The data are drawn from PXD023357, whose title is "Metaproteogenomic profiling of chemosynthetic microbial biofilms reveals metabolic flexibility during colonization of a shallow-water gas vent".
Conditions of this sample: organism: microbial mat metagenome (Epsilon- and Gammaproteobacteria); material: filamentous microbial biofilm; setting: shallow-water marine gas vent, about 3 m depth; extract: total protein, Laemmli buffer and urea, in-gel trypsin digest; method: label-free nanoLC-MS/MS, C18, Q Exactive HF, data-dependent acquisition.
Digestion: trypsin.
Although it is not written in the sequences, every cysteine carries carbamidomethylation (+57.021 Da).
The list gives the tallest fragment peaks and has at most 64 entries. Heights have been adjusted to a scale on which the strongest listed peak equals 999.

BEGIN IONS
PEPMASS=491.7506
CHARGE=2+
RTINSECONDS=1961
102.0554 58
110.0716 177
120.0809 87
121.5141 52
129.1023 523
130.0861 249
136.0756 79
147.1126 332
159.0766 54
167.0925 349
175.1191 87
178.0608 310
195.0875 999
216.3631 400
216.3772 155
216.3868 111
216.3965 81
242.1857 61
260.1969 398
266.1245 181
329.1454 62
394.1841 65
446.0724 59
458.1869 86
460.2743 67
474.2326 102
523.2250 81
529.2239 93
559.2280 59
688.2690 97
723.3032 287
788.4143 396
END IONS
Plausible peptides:
1. GHAQEAEIK - 0.99
Calculated mass: 981.4880 Da
Mass error: -1.3 ppm
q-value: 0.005
Precursor neutral mass: 981.487 Da
Peptide ends: one end was not made by the enzyme
Residues whose order the peaks leave open: G1-H2, A6-E7
Assignments:
| m/z | ion |
|---|---|
| 102.0554 | E immonium |
| 110.0716 | H immonium |
| 129.1023 | y1-18 |
| 130.0861 | y1-17 |
| 147.1126 | y1 |
| 167.0925 | a2 |
| 195.0875 | b2 |
| 242.1857 | y2-18 |
| 260.1969 | y2 |
| 266.1245 | b3 |
| 329.1454 | int AQE |
| 394.1841 | b4 |
| 458.1869 | int QEAE |
| 460.2743 | y4 |
| 523.2250 | b5 |
| 723.3032 | b7 |
| 788.4143 | y7 |